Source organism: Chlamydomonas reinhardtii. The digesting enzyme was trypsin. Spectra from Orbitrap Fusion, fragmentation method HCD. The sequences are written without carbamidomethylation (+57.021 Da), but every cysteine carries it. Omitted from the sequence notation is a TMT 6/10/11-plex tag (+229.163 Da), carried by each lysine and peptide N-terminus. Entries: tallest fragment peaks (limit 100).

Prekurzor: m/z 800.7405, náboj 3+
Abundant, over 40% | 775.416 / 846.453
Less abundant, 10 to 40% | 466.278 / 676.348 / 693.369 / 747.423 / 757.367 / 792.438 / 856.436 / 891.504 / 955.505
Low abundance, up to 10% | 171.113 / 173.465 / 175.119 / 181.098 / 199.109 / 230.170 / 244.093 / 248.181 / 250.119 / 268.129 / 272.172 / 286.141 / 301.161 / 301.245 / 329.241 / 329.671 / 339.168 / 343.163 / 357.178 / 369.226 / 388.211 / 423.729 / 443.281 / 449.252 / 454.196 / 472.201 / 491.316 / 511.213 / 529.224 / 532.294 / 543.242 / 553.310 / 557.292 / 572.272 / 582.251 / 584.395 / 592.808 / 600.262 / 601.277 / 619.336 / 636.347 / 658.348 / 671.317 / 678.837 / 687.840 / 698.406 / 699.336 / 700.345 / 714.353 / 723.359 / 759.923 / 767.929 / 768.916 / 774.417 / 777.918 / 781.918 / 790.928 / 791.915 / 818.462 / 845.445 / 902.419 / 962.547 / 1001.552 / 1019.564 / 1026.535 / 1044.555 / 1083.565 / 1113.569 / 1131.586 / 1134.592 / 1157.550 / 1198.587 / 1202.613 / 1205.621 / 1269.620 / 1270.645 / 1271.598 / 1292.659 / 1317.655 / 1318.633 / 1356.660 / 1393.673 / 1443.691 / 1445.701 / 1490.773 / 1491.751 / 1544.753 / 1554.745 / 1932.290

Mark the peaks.
y1 +R 175.12 | y2 +P 272.17 | y3 +P 369.23 | y4 +P 466.28 | y5 +S 553.31 | y6 +M(+15.99) 700.35 | y7 +G 757.37 | y8 +V 856.44 | y9 +V 955.51 | y10 +A 1026.54 | y11 +G 1083.57 | y12 +D 1198.59 | y13 +A 1269.62 | y14 +S 1356.66 | y14++ 678.84 | b3 +SSQ 532.29 | b5 +SG 676.35 | b6 +V 775.42 | b7 +A 846.45 | b9 +PT 1044.56 | b10 +S 1131.59 | b11 +A 1202.61 | b12 +D 1317.66 | b14 +GA 1445.70 | y4-NH3 449.25 | y6-CH4SO 636.35 | y7-CH4SO 693.37 | y8-CH4SO 792.44 | y9-CH4SO 891.50 | y10-CH4SO 962.55 | y11-CH4SO 1019.56 | y12-CH4SO 1134.59 | y13-CH4SO 1205.62 | y14-CH4SO 1292.66 | b10-H2O 1113.57 | a6 747.42 | a7 818.46 | internal VA 171.11 | internal PT-H2O 181.10 | internal PT 199.11 | internal ADG 244.09 | internal PTS-H2O 268.13 | internal PTS 286.14 | internal DGAV 343.16 | internal APTS 357.18 | internal PTSAD 472.20 | internal PTSADG 529.22 | cleaved tag 230.17

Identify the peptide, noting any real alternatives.
* SSQSGVAPTSADGAVVGM(+15.99)SPPPR [very high]

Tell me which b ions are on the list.
b3, b5, b6, b7, b9, b10, b11, b12 and b14.

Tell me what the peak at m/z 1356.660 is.
That's y14 at m/z 1356.660, in other words the last 14 residues (SADGAVVGMSPPPR), charge 1+.